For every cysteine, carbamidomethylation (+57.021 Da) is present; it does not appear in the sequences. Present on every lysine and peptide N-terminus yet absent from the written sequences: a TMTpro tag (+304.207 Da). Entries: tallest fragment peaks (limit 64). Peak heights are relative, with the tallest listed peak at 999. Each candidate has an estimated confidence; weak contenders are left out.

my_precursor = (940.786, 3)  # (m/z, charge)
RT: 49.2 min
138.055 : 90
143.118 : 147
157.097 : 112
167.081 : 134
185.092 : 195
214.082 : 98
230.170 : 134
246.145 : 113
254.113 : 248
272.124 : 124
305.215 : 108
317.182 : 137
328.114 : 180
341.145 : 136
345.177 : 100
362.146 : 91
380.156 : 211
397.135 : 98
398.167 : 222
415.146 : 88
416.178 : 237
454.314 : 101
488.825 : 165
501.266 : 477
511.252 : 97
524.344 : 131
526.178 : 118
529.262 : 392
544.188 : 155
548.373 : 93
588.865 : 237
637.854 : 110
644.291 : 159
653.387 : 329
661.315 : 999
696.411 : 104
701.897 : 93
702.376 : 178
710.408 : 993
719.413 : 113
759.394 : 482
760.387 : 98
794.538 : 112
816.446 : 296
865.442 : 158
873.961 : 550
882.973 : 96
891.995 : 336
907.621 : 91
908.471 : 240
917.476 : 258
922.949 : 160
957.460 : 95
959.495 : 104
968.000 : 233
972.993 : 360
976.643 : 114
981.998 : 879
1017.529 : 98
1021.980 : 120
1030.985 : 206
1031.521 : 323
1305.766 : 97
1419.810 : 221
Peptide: GKLS[Phospho]AEENPDDSEVPSSSGIN
ID confidence: confident
Not ruled out: -
Matched intensity: 70%
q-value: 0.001
Protein match: General transcription factor 3C polypeptide 3 (GTF3C3, Q9Y5Q9)
Neutral mass: 2819.336 Da
Order not fixed by the main ion series: G1-K2, S4-E6, P9-D10, S12-E13, P15-G19, I20-N21
Fragment annotation:
138.055 : 90 [?]
143.118 : 147 [?]
157.097 : 112 [int. PS-CO]
167.081 : 134 [int. PS-H2O]
185.092 : 195 [int. PS]
214.082 : 98 [?]
230.170 : 134 [?]
246.145 : 113 [y2]
254.113 : 248 [int. PSS-H2O]
272.124 : 124 [int. PSS]
305.215 : 108 [intact tag]
317.182 : 137 [?]
328.114 : 180 [int. PDD]
341.145 : 136 [int. ENP]
345.177 : 100 [int. SSGI]
362.146 : 91 [?]
380.156 : 211 [?]
397.135 : 98 [?]
398.167 : 222 [?]
415.146 : 88 [int. PDDS]
416.178 : 237 [int. PSSSG]
454.314 : 101 [b3++]
488.825 : 165 [b4-H3PO4++]
501.266 : 477 [?]
511.252 : 97 [?]
524.344 : 131 [b5-H3PO4++]
526.178 : 118 [?]
529.262 : 392 [int. PSSSGI]
544.188 : 155 [int. PDDSE]
548.373 : 93 [?]
588.865 : 237 [b6-H3PO4++]
637.854 : 110 [b6++]
644.291 : 159 [y7-NH3]
653.387 : 329 [b7-H3PO4++]
661.315 : 999 [y7]
696.411 : 104 [?]
701.897 : 93 [?]
702.376 : 178 [b7++]
710.408 : 993 [b8-H3PO4++]
719.413 : 113 [?]
759.394 : 482 [b8++]
760.387 : 98 [y8]
794.538 : 112 [b2]
816.446 : 296 [b10-H3PO4++]
865.442 : 158 [b10++]
873.961 : 550 [b11-H3PO4++]
882.973 : 96 [?]
891.995 : 336 [?]
907.621 : 91 [b3]
908.471 : 240 [?]
917.476 : 258 [b12-H3PO4++]
922.949 : 160 [b11++]
957.460 : 95 [b12-H2O++]
959.495 : 104 [?]
968.000 : 233 [?]
972.993 : 360 [?]
976.643 : 114 [b4-H3PO4]
981.998 : 879 [b13-H3PO4++]
1017.529 : 98 [?]
1021.980 : 120 [b13-H2O++]
1030.985 : 206 [b13++]
1031.521 : 323 [?]
1305.766 : 97 [b7-H3PO4]
1419.810 : 221 [b8-H3PO4]

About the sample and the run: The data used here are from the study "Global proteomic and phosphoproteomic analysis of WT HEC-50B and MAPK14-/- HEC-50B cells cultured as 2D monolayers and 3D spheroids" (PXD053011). The sample was prepared from Homo sapiens. Proteins were cut into peptides with trypsin. Mass spectrometer: Orbitrap Exploris 480. Fragmentation method: HCD.